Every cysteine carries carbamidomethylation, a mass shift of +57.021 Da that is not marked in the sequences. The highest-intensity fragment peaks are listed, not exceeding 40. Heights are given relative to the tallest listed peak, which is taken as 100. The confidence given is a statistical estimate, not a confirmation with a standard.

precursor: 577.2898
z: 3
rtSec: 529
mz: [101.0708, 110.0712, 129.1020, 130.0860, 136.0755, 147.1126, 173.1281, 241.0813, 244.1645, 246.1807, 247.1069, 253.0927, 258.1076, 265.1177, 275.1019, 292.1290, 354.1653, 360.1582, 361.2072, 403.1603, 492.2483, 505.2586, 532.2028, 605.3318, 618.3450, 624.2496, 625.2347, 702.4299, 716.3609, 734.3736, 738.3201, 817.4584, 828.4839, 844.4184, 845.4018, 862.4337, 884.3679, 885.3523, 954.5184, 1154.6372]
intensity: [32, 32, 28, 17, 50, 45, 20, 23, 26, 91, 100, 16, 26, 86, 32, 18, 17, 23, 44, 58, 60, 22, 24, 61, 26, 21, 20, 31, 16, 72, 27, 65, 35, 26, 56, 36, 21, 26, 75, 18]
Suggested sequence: QFNDHLM[+15.9949]PLISSSPK (90%)
Chemical formula: C76H120N20O24S
Theoretical neutral mass: 1728.8505 Da
Matched intensity: 25%
Bond coverage: 5 of 14
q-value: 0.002
Neutral mass: 1728.848 Da
Order not shown by the fragments: Q1-M7, P8-L9
Ion assignments:
ion	m/z
a1	101.0708
imm. H	110.0712
y1-H2O	129.1020
y1-NH3	130.0860
y1	147.1126
y2	244.1645
y5	505.2586
y6	618.3450
b5-H2O	624.2496
b5-NH3	625.2347
b6-NH3	738.3201
y8	828.4839
b7-H2O	884.3679
b7-NH3	885.3523

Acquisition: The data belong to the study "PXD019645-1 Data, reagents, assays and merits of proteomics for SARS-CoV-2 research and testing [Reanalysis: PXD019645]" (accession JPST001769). Protease for the digest: trypsin. Data acquired on Orbitrap Fusion Lumos.